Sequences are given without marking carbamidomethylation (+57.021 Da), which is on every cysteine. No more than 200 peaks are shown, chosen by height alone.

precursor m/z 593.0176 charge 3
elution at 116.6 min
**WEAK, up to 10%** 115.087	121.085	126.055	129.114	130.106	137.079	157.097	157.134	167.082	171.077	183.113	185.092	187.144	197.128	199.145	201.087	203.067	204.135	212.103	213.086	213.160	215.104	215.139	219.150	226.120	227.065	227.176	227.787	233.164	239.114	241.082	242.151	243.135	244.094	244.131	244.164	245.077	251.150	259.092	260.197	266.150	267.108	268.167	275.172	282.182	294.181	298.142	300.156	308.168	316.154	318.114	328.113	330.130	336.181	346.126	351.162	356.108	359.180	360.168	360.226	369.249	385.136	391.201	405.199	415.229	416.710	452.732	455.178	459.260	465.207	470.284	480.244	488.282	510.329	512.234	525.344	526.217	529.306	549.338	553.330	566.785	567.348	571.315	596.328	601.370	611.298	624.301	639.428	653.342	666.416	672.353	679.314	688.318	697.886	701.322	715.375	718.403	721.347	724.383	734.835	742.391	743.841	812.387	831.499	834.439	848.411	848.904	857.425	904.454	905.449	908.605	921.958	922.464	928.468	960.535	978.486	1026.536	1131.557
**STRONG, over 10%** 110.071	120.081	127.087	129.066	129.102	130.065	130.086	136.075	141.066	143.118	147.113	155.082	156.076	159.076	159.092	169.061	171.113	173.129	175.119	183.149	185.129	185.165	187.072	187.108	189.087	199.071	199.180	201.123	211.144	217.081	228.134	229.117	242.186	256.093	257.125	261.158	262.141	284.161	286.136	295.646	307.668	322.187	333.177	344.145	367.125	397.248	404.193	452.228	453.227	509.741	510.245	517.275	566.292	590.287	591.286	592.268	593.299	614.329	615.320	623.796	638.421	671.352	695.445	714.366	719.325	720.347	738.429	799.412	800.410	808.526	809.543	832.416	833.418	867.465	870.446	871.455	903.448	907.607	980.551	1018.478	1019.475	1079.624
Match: LKPSVIIGVAGAGPLFTH [98%]
Modifications: none
Calculated mass: 1776.0298 Da
Precursor mass error: +0.7 ppm
Bonds covered: 14 of 17
Source protein: NAD-dependent malic enzyme, mitochondrial (Me2, Q99KE1)
Location: 384-401
Taxon: Mus musculus
Order taken from the database: L1-K2, P3-V5
Assignments: 110.071 imm(H) | 120.081 imm(F) | 121.085 imm(F)+i | 129.066 y2^2 | 156.076 y1 | 226.120 internal AGP | 228.134 internal GVA | 239.114 y2-H2O | 242.186 b2 | 257.125 y2 | 266.150 internal PSV-H2O | 268.167 internal GPL | 284.161 internal PSV | 307.668 y5^2 | 308.168 y5^2+i | 336.181 y6^2 | 391.201 y8-H2O^2 | 404.193 y3 | 405.199 y3+i | 459.260 internal PLFT | 510.329 internal PSVII | 517.275 y4 | 525.344 b5 | 567.348 internal PSVIIG | 596.328 y5-H2O | 614.329 y5 | 638.421 b6 | 639.428 b6+i | 653.342 y6-H2O | 671.352 y6 | 672.353 y6+i | 724.383 y7-H2O | 742.391 y7 | 799.412 y8 | 800.410 y8+i | 808.526 b8 | 870.446 y9 | 871.455 y9+i | 907.607 b9 | 908.605 b9+i | 1026.536 y11

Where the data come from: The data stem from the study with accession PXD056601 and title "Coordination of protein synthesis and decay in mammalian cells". The sample originates from Mus musculus. For digestion, trypsin was used. How were the spectra acquired? On Orbitrap Exploris 480, using HCD.